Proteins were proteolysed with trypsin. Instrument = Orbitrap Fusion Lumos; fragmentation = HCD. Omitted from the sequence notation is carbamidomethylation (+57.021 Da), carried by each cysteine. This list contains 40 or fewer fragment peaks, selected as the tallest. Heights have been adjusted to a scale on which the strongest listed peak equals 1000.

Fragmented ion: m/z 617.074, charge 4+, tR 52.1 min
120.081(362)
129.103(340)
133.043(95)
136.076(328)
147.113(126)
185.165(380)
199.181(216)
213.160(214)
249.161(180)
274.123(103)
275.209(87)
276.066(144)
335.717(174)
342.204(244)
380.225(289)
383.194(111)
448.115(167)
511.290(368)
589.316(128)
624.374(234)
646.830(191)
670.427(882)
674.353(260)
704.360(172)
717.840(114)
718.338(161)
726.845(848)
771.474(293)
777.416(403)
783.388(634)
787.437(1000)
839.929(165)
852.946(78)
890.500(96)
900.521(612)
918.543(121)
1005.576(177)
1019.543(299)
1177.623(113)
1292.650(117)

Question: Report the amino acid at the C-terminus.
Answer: Lysine [K].

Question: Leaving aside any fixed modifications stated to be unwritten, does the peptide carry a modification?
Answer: None.

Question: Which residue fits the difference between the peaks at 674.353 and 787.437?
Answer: The peaks are 113.084 apart, matching leucine or isoleucine (L/I) with residue mass 113.084.

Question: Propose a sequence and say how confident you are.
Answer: {"YLKPDGIIICDGDSFTPANLKK": "99%"}

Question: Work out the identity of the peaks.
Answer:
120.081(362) imm(F)
129.103(340) y1-H2O
133.043(95) imm(C(cam))
136.076(328) imm(Y)
147.113(126) y1
185.165(380) n/a
199.181(216) n/a
213.160(214) n/a
249.161(180) a2
274.123(103) internal IC
275.209(87) y2
276.066(144) internal CD
335.717(174) y6++
342.204(244) n/a
380.225(289) n/a
383.194(111) internal PDGI
448.115(167) internal CDGD
511.290(368) n/a
589.316(128) y11++
624.374(234) n/a
646.830(191) y12++
670.427(882) y6
674.353(260) b6
704.360(172) n/a
717.840(114) y13-H2O++
718.338(161) y13-NH3++
726.845(848) y13++
771.474(293) y7
777.416(403) n/a
783.388(634) y14++
787.437(1000) b7
839.929(165) y15++
852.946(78) n/a
890.500(96) n/a
900.521(612) b8
918.543(121) y8
1005.576(177) y9
1019.543(299) n/a
1177.623(113) y11
1292.650(117) y12
Another precursor seems to contribute: IVELPYAGELK [z=2] - b2 213.160, b3 342.204, y7 777.416, y8 890.500, y9 1019.543